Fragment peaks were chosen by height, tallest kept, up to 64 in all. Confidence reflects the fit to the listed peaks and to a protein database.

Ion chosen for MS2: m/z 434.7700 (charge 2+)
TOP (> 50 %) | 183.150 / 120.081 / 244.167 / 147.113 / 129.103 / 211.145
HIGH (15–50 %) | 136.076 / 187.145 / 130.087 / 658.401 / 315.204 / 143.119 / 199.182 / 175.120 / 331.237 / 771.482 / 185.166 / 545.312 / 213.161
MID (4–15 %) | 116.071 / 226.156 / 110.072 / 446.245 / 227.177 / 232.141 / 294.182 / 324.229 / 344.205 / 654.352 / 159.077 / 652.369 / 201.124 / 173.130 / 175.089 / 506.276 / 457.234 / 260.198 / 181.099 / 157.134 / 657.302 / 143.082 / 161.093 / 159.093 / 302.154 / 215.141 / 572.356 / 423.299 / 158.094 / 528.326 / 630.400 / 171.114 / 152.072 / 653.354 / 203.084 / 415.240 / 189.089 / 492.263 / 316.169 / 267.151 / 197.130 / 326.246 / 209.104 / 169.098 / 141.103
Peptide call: PLIVMAPK - secure
PTMs: none | Chemical formula: C41H73N9O9S | Theoretical neutral mass: 867.5252 Da | Mass error: +0.3 ppm | Cleavages seen: 7 of 7 | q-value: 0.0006 | Measured neutral mass: 867.525 Da | Stretches of unproven order: none
Identified fragments:
129.103 y1-18
130.087 y1-17
147.113 y1
183.150 a2
211.145 b2
226.156 y2-18
244.167 y2
302.154 int. VMA
315.204 y3
324.229 b3
326.246 int. LIV
415.240 int. IVMA
423.299 b4
446.245 y4
545.312 y5
658.401 y6
771.482 y7

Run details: Proteins were digested with trypsin. Note that fragmentation was by HCD.